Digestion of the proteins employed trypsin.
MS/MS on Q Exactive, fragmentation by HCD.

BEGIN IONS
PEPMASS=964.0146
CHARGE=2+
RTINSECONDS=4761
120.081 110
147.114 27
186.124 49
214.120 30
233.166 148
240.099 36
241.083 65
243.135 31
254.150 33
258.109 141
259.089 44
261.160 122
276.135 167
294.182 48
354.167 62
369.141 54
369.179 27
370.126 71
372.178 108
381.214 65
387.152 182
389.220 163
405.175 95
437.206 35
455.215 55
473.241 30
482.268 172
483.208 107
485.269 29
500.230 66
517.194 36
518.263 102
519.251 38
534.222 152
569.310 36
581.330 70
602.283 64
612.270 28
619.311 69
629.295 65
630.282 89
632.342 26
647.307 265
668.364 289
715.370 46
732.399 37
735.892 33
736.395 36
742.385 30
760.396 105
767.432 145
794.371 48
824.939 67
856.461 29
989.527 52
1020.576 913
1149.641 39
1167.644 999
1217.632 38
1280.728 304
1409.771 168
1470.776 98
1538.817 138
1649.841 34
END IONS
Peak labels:
* 147.11 = y1+ +K
* 294.18 = y2+ +F
* 381.21 = y3+ +S
* 581.33 = y5+ +VT
* 668.36 = y6+ +S
* 767.43 = y7+ +V
* 1020.58 = y10+ +GPV
* 1167.64 = y11+ +F
* 1280.73 = y12+ +I
* 1409.77 = y13+ +E
* 1538.82 = y14+ +E
* 261.16 = b2+ +IF
* 389.22 = b3+ +Q
* 518.26 = b4+ +E
* 647.31 = b5+ +E
* 760.40 = b6+ +I
* 1149.64 = y11-H2O+
* 1649.84 = y15-NH3+
* 824.94 = y15-H2O++
* 629.30 = b5-H2O+
* 630.28 = b5-NH3+
* 742.39 = b6-H2O+
* 233.17 = a2+
* 619.31 = a5+
* 732.40 = a6+
* 240.10 = int QE-H2O
* 243.14 = int EI
* 254.15 = int GPV
* 258.11 = int QE
* 276.14 = int FQ
* 354.17 = int EEI-H2O
* 369.14 = int QEE-H2O
* 372.18 = int EEI
* 387.15 = int QEE
* 405.18 = int FQE
* 534.22 = int FQEE
* 120.08 = imm(F)
Best hit: IFQEEIFGPVVSVTSFK, probability 99%
Mods: none
Calculated mass: 1926.0139 Da
Mass error: +0.4 ppm
Share of listed intensity explained: 80%
Backbone bonds with an ion: 12 of 16
Observed mass: 1926.015 Da
Order not shown by the fragments: I1-F2, G8-V10, V13-T14